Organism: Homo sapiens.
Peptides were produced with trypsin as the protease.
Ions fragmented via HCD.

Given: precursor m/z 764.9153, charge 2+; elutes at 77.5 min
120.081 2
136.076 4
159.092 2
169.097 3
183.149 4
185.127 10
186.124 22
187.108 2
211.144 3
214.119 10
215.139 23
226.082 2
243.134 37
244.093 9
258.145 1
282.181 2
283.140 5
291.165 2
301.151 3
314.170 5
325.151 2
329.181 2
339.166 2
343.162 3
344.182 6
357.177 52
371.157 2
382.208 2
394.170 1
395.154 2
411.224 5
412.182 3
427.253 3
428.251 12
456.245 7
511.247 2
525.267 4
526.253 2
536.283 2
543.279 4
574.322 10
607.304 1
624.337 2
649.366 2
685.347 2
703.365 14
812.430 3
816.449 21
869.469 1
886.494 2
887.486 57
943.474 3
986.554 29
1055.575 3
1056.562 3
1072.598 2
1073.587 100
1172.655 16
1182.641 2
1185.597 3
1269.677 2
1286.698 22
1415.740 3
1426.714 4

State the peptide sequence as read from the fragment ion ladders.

The neutral mass of the precursor (m/z 764.9153, 2+) is 1527.816 Da.

y ladder from the C-terminus, baseline water + proton = 19.018:
y1 185.127: +166.109 = R(+10.01)
y2 314.170: +129.043 = E
y3 427.253: +113.083 = L/I
y4 574.322: +147.069 = F
y5 703.365: +129.043 = E
y6 816.449: +113.084 = L/I
y7 887.486: +71.037 = A
y8 986.554: +99.068 = V
y9 1073.587: +87.033 = S
y10 1172.655: +99.068 = V
y11 1286.698: +114.043 = N
y12 1415.740: +129.042 = E
Gap from the last y ion to MH+: 113.08 = L/I

b ladder, starting at 1.007 for a proton, read from the N-terminus:
b2 243.134: +242.127 = a gap that could be E + L/I, or K + N
b3 357.177: +114.043 = N
b4 456.245: +99.068 = V
b5 543.279: +87.034 = S

matched_peptide = LENVSVALEFLER[Label:13C(6)15N(4)]; calculated_mass = 1527.817 Da. The steps do not tell L from I, so the letters chosen there are not shown by the ladders.

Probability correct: 0.99
Identified fragments: 120.081 F immonium, 169.097 internal-VS-18, 185.127 y1, 186.124 internal-NV-28, 187.108 internal-VS, 214.119 internal-NV, 215.139 a2, 226.082 internal-EN-18, 243.134 b2, 244.093 internal-EN, 258.145 internal-SVA, 283.140 internal-NVS-18, 301.151 internal-NVS, 314.170 y2, 325.151 internal-ENV-18, 329.181 a3, 339.166 b3-18, 343.162 internal-ENV, 357.177 b3, 427.253 y3, 428.251 a4, 456.245 b4, 525.267 b5-18, 526.253 b5-17, 543.279 b5, 574.322 y4, 624.337 b6-18, 703.365 y5, 816.449 y6, 869.469 y7-18, 887.486 y7, 986.554 y8, 1055.575 y9-18, 1056.562 y9-17, 1073.587 y9, 1172.655 y10, 1269.677 y11-17, 1286.698 y11, 1415.740 y12